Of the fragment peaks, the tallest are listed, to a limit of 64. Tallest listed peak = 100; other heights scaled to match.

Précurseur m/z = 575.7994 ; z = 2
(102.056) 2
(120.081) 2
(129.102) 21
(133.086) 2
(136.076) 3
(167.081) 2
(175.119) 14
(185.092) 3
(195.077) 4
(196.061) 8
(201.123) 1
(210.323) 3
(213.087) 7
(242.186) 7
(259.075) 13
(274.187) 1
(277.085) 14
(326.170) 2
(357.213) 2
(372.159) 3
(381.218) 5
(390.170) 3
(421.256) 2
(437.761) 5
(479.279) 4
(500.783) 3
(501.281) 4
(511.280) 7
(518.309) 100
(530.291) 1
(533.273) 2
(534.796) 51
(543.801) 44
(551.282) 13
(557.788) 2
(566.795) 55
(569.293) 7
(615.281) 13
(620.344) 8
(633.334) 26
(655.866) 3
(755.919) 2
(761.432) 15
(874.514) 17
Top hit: EM(ox)LKDPFVR
Reliability: 0.99
Alternatives: -
Modified residues: oxidation on M2
Precursor mass error: -0.9 ppm
Protein: Serine/threonine-protein kinase MRCK gamma (CDC42BPG, Q6DT37)
Residues: 1425-1433
Fragment matches:
175.119	y1
274.187	y2
421.256	y3
518.309	y4
633.334	y5
761.432	y6
381.218	y6++
874.514	y7
437.761	y7++
511.280	y8++
277.085	b2
390.170	b3
501.281	y4-NH3
479.279	y8-CH4SO++
213.087	b2-CH4SO
259.075	b2-H2O
326.170	b3-CH4SO
372.159	b3-H2O
569.293	b5-CH4SO
615.281	b5-H2O
102.056	a1
543.801	precursor-CH4SO++
566.795	precursor-H2O++
242.186	int LK
357.213	int LKD
120.081	immonium F

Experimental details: In terms of species, the sample is from Homo sapiens. Digested with trypsin. For these spectra the fragmentation method was HCD.